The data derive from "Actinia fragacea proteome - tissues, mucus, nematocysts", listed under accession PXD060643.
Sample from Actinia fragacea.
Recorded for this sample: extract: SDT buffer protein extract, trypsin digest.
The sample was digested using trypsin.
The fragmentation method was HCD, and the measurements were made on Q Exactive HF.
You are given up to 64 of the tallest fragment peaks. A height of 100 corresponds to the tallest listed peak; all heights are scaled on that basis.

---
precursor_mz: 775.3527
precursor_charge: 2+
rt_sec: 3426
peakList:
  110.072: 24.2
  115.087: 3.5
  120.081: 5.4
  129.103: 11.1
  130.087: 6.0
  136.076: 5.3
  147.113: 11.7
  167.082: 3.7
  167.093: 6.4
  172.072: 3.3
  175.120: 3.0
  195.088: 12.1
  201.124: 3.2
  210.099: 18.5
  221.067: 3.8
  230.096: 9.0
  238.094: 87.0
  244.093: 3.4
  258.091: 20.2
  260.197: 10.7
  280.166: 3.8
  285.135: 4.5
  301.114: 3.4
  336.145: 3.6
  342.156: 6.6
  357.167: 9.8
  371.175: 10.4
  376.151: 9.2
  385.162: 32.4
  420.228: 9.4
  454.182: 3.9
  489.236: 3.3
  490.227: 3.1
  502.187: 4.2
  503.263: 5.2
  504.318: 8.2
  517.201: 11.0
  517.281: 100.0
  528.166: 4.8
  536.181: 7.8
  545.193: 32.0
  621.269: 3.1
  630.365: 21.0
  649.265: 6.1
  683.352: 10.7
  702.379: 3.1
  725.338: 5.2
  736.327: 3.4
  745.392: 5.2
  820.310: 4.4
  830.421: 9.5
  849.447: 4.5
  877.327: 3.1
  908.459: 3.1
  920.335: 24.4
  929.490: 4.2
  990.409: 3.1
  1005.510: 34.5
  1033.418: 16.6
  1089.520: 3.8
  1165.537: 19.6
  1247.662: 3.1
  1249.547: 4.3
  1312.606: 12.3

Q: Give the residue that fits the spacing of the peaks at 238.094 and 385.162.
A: The gap amounts to 147.068; the matching residue is phenylalanine (F) at residue mass 147.068.

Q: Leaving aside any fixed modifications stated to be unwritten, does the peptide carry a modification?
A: Yes. The peptide carries the following: carbamylation on the N-terminus, carbamidomethylation on C4 and carbamidomethylation on C10.

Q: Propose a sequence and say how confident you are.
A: [Carbamyl]-GHFC[Carbamidomethyl]PYDIPC[Carbamidomethyl]LK
Probability: 90%

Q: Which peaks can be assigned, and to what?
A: 517.28 -> y4; 238.09 -> b2; 1005.51 -> y8; 385.16 -> b3; 545.19 -> b4; 920.34 -> b7; 110.07 -> imm. H; 630.37 -> y5; 258.09 -> internal C[Carbamidomethyl]P; 1165.54 -> y9; 210.10 -> a2; 1033.42 -> b8; 1312.61 -> y10; 147.11 -> y1; 129.10 -> y1-18; 517.20 -> a4; 260.20 -> y2; 371.18 -> internal IPC[Carbamidomethyl]; 357.17 -> a3; 420.23 -> y3; 376.15 -> internal PYD; 230.10 -> internal C[Carbamidomethyl]P-28; 536.18 -> internal C[Carbamidomethyl]PYD; 130.09 -> y1-17; 120.08 -> imm. F; 136.08 -> imm. Y; 745.39 -> y6; 725.34 -> y11(2+); 503.26 -> y8(2+); 285.14 -> internal HF; 489.24 -> internal PYDI; 908.46 -> y7

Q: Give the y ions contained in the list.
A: y1, y2, y3, y4, y5, y6, y7, y8, y9, y10 and y11.